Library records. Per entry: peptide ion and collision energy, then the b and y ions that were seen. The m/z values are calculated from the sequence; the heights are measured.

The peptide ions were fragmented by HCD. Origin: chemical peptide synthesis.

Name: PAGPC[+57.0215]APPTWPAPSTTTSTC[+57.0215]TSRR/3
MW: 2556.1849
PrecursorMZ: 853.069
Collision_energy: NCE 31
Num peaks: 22
169.097 7 b2
175.119 13 y1
226.119 9 b3
323.171 2 b4
483.202 5 b5
554.239 19 b6
651.292 3 b7
677.823 5 y12^2+
713.341 2 y13^2+
761.868 24 y14^2+
849.392 2 b9
854.907 6 y15^2+
905.431 5 y16^2+
953.957 24 y17^2+
1002.484 100 y18^2+
1035.472 3 b10
1038.002 15 y19^2+
1118.018 5 y20^2+
1166.544 5 y21^2+
1195.055 7 y22^2+
1230.573 6 y23^2+
1354.638 1 y12

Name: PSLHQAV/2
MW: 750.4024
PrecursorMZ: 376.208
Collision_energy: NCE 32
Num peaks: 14
118.086 28 y1
185.092 11 b2
189.123 17 y2
218.121 10 b4^2+
282.150 100 b5^2+
298.176 5 b3
317.182 4 y3
317.669 16 b6^2+
435.235 57 b4
454.241 21 y4
563.294 11 b5
567.325 4 y5
634.331 5 b6
654.357 17 y6

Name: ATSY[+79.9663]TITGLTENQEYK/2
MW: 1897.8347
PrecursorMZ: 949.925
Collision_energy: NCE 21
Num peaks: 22
147.113 12 y1
310.176 15 y2
439.219 9 y3
503.154 9 b4
567.277 9 y4
604.201 13 b5
681.320 21 y5
717.286 28 b6
810.363 26 y6
818.333 27 b7
820.366 3 y13^2+
863.882 23 y14^2+
875.355 14 b8
911.411 86 y7
988.439 34 b9
1024.495 25 y8
1081.516 93 y9
1089.486 4 b10
1182.564 100 y10
1295.648 21 y11
1396.695 15 y12
1589.673 3 b14

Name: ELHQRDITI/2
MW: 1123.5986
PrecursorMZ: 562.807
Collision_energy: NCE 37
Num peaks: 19
132.102 31 y1
233.150 50 y2
243.134 6 b2
332.680 2 b5^2+
380.193 29 b3
390.193 56 b6^2+
441.743 71 y7^2+
446.735 15 b7^2+
497.259 8 b8^2+
498.285 4 y8^2+
508.251 4 b4
617.362 31 y5
664.353 6 b5
745.420 100 y6
779.379 65 b6
882.479 71 y7
892.464 12 b7
993.511 6 b8
995.563 2 y8

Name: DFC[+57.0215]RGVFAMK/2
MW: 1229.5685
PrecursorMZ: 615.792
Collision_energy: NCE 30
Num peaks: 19
147.113 80 y1
263.103 3 b2
278.153 55 y2
349.190 23 y3
368.166 5 b6^2+
441.700 14 b7^2+
477.219 15 b8^2+
484.744 4 y8^2+
496.259 14 y4
558.278 47 y9^2+
579.234 5 b4
636.256 3 b5
652.349 6 y6
735.324 28 b6
808.450 1 y7
882.393 38 b7
953.430 100 b8
968.480 5 y8
1084.470 52 b9

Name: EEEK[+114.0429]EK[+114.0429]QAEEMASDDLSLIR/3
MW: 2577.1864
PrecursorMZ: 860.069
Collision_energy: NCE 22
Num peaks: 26
175.119 18 y1
288.203 8 y2
401.287 6 y3
488.319 16 y4
565.260 7 b7^2+
600.778 9 b8^2+
601.403 7 y5
665.299 15 b9^2+
716.430 15 y6
725.348 7 y13^2+
729.821 22 b10^2+
795.341 47 b11^2+
830.860 62 b12^2+
874.376 20 b13^2+
910.446 12 y15^2+
918.489 100 y8
974.968 18 y16^2+
989.526 66 y9
1001.453 7 b6
1045.945 14 b16^2+
1096.037 11 y17^2+
1120.567 30 y10
1160.558 9 y18^2+
1202.545 9 b19^2+
1249.609 26 y11
1378.652 10 y12

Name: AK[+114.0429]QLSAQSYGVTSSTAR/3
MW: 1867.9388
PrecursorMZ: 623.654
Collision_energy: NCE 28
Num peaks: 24
175.119 8 y1
311.661 4 y6^2+
314.182 6 b2
434.236 14 y4
442.241 10 b3
464.746 8 b8^2+
471.238 6 y9^2+
514.754 3 y10^2+
521.268 38 y5
555.325 7 b4
574.788 4 b10^2+
614.302 6 y12^2+
622.315 90 y6
624.323 52 b11^2+
642.357 11 b5
674.846 4 b12^2+
713.394 12 b6
721.384 23 y7
778.405 100 y8
841.453 12 b7
928.485 14 b8
941.469 23 y9
1028.501 26 y10
1148.569 11 b10

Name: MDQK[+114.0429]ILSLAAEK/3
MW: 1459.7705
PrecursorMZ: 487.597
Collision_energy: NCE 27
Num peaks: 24
147.113 9 y1
247.075 9 b2
266.160 1 y5^2+
276.155 7 y2
309.139 6 b4^2+
309.676 2 y6^2+
347.193 11 y3
365.681 6 b5^2+
366.219 4 y7^2+
375.133 6 b3
418.230 31 y4
422.223 4 b6^2+
465.739 3 b7^2+
531.314 23 y5
543.830 3 y9^2+
607.859 2 y10^2+
617.271 23 b4
618.346 100 y6
665.372 6 y11^2+
730.355 32 b5
731.430 45 y7
843.439 3 b6
844.514 5 y8
930.471 2 b7

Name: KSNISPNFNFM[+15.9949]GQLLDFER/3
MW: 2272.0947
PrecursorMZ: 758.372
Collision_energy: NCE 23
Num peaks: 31
175.119 13 y1
304.162 13 y2
330.177 9 b3
443.261 27 b4
444.732 10 b8^2+
451.230 17 y3
501.754 21 b9^2+
530.293 40 b5
562.774 20 y9^2+
566.257 66 y4
575.288 35 b10^2+
636.308 38 y10^2+
648.806 35 b11^2+
677.316 12 b12^2+
679.341 88 y5
693.330 21 y11^2+
741.346 57 b13^2+
766.864 7 y12^2+
792.425 60 y6
797.888 32 b14^2+
854.430 24 b15^2+
872.412 52 y14^2+
888.457 30 b8
915.928 20 y15^2+
920.484 16 y7
977.505 100 y8
985.477 9 b17^2+
1002.500 45 b9
1124.541 41 y9
1149.569 14 b10
1271.609 19 y10

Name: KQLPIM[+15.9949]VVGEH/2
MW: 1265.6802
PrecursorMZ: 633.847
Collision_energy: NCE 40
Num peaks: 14
156.077 100 y1
257.161 13 b2
342.141 31 y3
370.245 18 b3
441.209 25 y4
449.229 4 y8^2+
540.278 9 y5
556.313 7 b10^2+
580.382 2 b5
687.313 5 y6
800.397 2 y7
826.486 2 b7
897.450 7 y8
1010.534 2 y9

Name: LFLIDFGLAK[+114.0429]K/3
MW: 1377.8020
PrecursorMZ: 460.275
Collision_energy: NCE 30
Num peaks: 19
147.113 8 y1
230.648 2 y3^2+
261.160 90 b2
287.190 10 y4^2+
315.700 2 y5^2+
374.244 23 b3
389.251 36 y2
446.748 1 y7^2+
460.288 100 y3
487.328 3 b4
503.290 6 y8^2+
559.832 3 y9^2+
573.372 36 y4
602.355 17 b5
630.393 66 y5
777.462 36 y6
806.445 4 b7
892.489 80 y7
1005.573 21 y8

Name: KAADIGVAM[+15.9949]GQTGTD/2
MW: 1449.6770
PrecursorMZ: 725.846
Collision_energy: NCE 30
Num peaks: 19
235.092 43 y2
271.176 10 b3
292.114 12 y3
386.203 33 b4
393.162 38 y4
437.229 10 b9^2+
499.287 54 b5
521.220 11 y5
556.309 14 b6
578.242 22 y6
580.292 16 b12^2+
655.377 100 b7
659.327 13 b14^2+
796.314 25 y8
873.450 48 b9
930.471 18 b10
1058.530 52 b11
1159.578 29 b12
1216.599 15 b13